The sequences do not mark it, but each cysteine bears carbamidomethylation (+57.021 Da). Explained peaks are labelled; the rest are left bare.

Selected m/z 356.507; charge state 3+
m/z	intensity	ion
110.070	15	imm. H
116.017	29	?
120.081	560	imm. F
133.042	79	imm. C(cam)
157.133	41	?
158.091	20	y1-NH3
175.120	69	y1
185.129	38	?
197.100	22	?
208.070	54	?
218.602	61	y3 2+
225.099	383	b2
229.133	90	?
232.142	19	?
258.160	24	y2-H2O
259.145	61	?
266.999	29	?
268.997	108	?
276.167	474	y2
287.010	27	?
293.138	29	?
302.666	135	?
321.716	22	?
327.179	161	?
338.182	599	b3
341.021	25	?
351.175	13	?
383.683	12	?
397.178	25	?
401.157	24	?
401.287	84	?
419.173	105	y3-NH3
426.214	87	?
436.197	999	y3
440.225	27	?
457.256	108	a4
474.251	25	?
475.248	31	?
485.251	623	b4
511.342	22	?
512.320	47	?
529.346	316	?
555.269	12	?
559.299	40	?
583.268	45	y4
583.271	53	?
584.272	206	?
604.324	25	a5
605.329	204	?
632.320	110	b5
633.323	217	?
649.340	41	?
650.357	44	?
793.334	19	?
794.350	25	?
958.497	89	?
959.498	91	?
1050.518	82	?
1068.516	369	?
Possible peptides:
1. SHLFFCTR (99%)
Theoretical neutral mass: 1066.5018 Da
Bonds covered: 6 of 7
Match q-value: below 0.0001

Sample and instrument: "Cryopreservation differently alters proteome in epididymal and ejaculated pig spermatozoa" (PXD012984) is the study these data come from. Sample organism: Sus scrofa domesticus. Experimental condition: material: spermatozoa. The enzyme used for digestion was trypsin. The mass spectrometer was TripleTOF 5600.